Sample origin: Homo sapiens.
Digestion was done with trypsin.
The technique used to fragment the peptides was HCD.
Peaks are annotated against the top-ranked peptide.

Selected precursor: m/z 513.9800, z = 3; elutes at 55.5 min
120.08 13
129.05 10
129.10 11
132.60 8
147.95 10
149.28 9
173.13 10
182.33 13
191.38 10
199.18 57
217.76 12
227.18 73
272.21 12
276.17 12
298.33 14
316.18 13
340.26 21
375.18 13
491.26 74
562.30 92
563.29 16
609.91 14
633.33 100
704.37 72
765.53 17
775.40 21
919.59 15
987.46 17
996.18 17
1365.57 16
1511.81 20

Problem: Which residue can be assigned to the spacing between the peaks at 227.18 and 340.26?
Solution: Here the gap is 113.08, a match for leucine or isoleucine (L/I) with its residue mass of 113.08.

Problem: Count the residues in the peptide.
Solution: 16 residues.

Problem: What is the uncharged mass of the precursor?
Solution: Result 1538.918 Da; calc: (m/z − 1.00728) × 3.

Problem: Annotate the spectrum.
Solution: 276.17 is y2 +TR; 491.26 is y4 +SQ; 562.30 is y5 +A; 633.33 is y6 +A; 704.37 is y7 +A; 775.40 is y8 +A; 227.18 is b2 +LL; 340.26 is b3 +L; 765.53 is b8; 199.18 is a2

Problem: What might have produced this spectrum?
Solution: LLLLLGAAAAAASQTR (confidence 99%)

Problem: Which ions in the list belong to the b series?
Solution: b2, b3 and b8.

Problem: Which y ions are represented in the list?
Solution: y2, y4, y5, y6, y7 and y8.

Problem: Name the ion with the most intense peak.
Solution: The peak at m/z 633.33 is assigned to y6, which represents the last 6 residues (AASQTR), charge 1+.

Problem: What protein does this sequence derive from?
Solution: G-rich sequence factor 1 (GRSF1, Q12849), residues 49 to 64.